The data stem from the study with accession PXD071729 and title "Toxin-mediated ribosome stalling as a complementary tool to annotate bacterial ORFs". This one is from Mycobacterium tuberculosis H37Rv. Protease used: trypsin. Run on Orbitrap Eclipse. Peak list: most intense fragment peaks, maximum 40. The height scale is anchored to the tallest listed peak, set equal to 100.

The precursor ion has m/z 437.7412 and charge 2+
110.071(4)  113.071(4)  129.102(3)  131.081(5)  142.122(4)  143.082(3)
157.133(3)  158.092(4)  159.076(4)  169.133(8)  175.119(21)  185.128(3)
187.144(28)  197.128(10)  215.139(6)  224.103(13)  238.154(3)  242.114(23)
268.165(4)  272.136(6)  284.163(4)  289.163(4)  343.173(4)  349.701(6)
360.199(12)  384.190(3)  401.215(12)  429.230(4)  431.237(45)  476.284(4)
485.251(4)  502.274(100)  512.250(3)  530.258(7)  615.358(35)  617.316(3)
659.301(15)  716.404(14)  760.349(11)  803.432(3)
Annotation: y1 = 175.119, y2 = 289.163, y3 = 360.199, y4 = 431.237, y5 = 502.274, y6 = 615.358, y7 = 716.404, y8 = 803.432, b2 = 159.076, y1-NH3 = 158.092, y2-NH3 = 272.136, y3-NH3 = 343.173, y5-NH3 = 485.251, y7-H2O^2 = 349.701, b3-H2O = 242.114, a2 = 131.081, prec-NH3^2 = 429.230, internal AA = 143.082, internal LA-CO = 157.133, internal LA = 185.128, internal TL-CO = 187.144, internal TL-H2O = 197.128, internal TL = 215.139
Putative IDs:
* ASTLAAANR	confident, 99%
Formula: C35H63N13O13; Calculated mass: 873.4668 Da; Precursor error: +1.2 ppm; Explained intensity: 77%; Bonds covered: 8 of 8; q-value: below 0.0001; From protein: N-acetyltransferase Eis (eis, P9WFK7); Observed mass: 873.468 Da; Order not shown by the fragments: none